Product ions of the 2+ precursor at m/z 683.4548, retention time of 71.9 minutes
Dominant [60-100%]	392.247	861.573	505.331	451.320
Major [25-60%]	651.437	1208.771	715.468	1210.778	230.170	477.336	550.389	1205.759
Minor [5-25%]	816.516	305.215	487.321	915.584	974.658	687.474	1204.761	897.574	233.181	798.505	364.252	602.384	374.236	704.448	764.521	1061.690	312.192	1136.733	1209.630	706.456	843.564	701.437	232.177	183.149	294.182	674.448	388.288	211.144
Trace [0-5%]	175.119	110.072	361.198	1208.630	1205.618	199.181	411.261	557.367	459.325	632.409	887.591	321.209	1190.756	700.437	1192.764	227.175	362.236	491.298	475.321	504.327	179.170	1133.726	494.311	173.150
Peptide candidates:
1. (+304.21)-SLPITVK(+304.21): 0.75
2. (+304.21)-SIPITVK(+304.21): 0.20
Leucine and isoleucine cannot be told apart here.
Measured neutral mass: 1364.895 Da
Matched peaks (first sequence):
183.15	internal LP-CO
211.14	internal LP
294.18	internal PIT-H2O
305.22	whole tag
312.19	internal PIT
364.25	a1
392.25	b1
411.26	internal PITV
451.32	y1
477.34	a2
487.32	b2-H2O
505.33	b2
550.39	y2
602.38	b3
651.44	y3
674.45	parent-H2O(2+)
687.47	a4
715.47	b4
764.52	y4
798.51	b5-H2O
816.52	b5
843.56	y5-H2O
861.57	y5
887.59	a6
897.57	b6-H2O
915.58	b6
974.66	y6

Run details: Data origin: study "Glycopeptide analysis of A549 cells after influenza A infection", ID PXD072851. Sample details: organism: Homo sapiens; influenza A virus; strain: A549; material: cells; fraction: F14. Proteolysis: trypsin. Fragmentation was carried out by HCD.